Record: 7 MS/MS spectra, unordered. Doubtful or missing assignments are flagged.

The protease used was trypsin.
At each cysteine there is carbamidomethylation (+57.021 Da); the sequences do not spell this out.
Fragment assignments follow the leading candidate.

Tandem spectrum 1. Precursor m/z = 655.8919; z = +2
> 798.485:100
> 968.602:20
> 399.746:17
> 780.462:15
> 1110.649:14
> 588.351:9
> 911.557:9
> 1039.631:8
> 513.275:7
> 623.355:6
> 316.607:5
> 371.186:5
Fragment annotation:
- 399.746: y8++
- 588.351: y6
- 780.462: y8-H2O
- 798.485: y8
- 911.557: y9
- 968.602: y10
- 1039.631: y11
- 1110.649: y12
Assignment: SLAAGLPLSGVIGR
Probability: 90%

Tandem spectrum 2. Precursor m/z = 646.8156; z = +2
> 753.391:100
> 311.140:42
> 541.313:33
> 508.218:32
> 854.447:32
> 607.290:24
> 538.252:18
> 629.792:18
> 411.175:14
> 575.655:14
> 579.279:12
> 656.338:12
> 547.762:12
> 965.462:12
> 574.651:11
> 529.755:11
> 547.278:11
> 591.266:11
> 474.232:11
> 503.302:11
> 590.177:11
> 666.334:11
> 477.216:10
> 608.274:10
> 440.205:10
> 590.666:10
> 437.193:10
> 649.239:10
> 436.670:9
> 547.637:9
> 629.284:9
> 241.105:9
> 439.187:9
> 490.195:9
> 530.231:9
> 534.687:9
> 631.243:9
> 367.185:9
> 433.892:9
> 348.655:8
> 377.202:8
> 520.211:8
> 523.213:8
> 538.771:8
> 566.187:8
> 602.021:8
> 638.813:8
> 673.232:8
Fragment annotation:
- 311.140: b3
- 377.202: y7++
- 439.187: b4
- 508.218: PDHSA internal
- 523.213: b5-NH3
- 541.313: y5
- 547.278: y10-NH3++
- 607.290: PDHSAV internal
- 656.338: y6
- 753.391: y7
- 854.447: y8
- 965.462: y9-NH3
Assignment: (-17.03)-QAQQTPDHSAVK
Probability: 90%

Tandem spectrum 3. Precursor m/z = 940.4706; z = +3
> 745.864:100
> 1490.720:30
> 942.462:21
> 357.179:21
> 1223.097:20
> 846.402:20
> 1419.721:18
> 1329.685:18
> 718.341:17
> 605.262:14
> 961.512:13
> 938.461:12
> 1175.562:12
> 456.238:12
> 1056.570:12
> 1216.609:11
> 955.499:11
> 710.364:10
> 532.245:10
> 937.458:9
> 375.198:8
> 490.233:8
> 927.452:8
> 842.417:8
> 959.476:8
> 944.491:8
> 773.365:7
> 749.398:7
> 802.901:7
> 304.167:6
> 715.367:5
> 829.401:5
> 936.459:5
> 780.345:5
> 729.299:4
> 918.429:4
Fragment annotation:
- 304.167: b3
- 357.179: DIQ internal
- 375.198: b4
- 490.233: y4
- 532.245: PAFTD internal
- 605.262: y5
- 715.367: b8
- 718.341: y6
- 745.864: y13++
- 846.402: y7
- 942.462: y8-NH3
- 959.476: y8
- 1056.570: b11
- 1175.562: y10
- 1216.609: b12
- 1223.097: y22++
- 1329.685: b13
- 1490.720: y13
Assignment: GFVAPSGVDLICIPAFTDIQIDGEER
Probability: 90%

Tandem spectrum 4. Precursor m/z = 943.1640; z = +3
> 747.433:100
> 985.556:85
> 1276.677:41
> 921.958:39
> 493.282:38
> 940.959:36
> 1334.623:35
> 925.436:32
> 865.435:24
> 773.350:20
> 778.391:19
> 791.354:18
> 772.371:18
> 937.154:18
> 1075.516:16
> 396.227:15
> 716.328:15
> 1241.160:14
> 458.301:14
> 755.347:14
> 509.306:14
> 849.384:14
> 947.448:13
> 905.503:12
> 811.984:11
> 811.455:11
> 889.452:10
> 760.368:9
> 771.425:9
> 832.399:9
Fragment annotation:
- 396.227: PLGQ internal
- 458.301: y4
- 493.282: y9++
- 509.306: PLGQL internal
- 716.328: b13++
- 747.433: y14++
- 865.435: b16++
- 889.452: b8
- 921.958: b17++
- 937.154: precursor-H2O+++
- 985.556: y9
- 1075.516: b9
- 1276.677: y24++
- 1334.623: b12
Assignment: KFQAGELDWAGMPLGQLPTESLPTLK
Probability: 90%

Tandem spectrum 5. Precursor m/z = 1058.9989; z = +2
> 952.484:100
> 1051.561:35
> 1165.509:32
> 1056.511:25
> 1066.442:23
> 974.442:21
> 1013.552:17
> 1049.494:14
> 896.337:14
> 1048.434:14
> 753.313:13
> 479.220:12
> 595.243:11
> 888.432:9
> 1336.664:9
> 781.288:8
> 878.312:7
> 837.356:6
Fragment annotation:
- 753.313: a6
- 781.288: b6
- 878.312: b7-H2O
- 896.337: b7
- 952.484: y8
- 1048.434: b9-H2O
- 1051.561: y9
- 1066.442: b9
- 1165.509: b10
- 1336.664: y12
Assignment: TFACDWDGIVPDM(+15.99)YILGK
Probability: 55%
Other contenders: another sequence or form (45%)

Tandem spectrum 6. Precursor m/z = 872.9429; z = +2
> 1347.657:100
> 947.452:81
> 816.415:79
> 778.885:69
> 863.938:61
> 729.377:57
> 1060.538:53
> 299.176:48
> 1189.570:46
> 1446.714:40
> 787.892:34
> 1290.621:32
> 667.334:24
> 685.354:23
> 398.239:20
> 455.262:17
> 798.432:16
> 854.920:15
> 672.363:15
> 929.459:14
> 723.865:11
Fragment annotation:
- 299.176: b3
- 398.239: b4
- 455.262: b5
- 667.334: b7-H2O
- 672.363: y6
- 685.354: b7
- 723.865: y14++
- 729.377: y7
- 778.885: y15-H2O++
- 787.892: y15++
- 798.432: b8
- 816.415: y8
- 863.938: precursor-H2O++
- 929.459: b9
- 947.452: y9
- 1060.538: y10
- 1189.570: y11
- 1290.621: y12
- 1347.657: y13
- 1446.714: y14
Assignment: GLQVGTEIMSGPEADIK
Probability: 50%
Other contenders: GIQVGTEIMSGPEADIK (50%)

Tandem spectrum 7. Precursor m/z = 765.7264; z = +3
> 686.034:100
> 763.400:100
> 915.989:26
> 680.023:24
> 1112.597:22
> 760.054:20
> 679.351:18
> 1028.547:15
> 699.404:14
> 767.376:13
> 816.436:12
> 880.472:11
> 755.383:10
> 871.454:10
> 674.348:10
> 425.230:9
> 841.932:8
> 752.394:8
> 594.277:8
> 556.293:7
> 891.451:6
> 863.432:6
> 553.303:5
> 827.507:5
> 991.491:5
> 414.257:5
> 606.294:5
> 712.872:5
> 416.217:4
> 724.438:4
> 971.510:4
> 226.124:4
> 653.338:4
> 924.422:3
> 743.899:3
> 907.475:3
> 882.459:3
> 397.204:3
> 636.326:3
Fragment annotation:
- 414.257: y7++
- 686.034: y18+++
- 699.404: y6
- 752.394: y13++
- 760.054: precursor-NH3+++
- 816.436: y14++
- 827.507: y7
- 863.432: b8
- 871.454: y15-H2O++
- 880.472: y15++
- 907.475: y16-NH3++
- 915.989: y16++
- 971.510: y17-NH3++
- 991.491: b9
- 1028.547: y18++
Assignment: (-17.03)-QQPQAQKAQQSFDKPVEVQK
Probability: 90%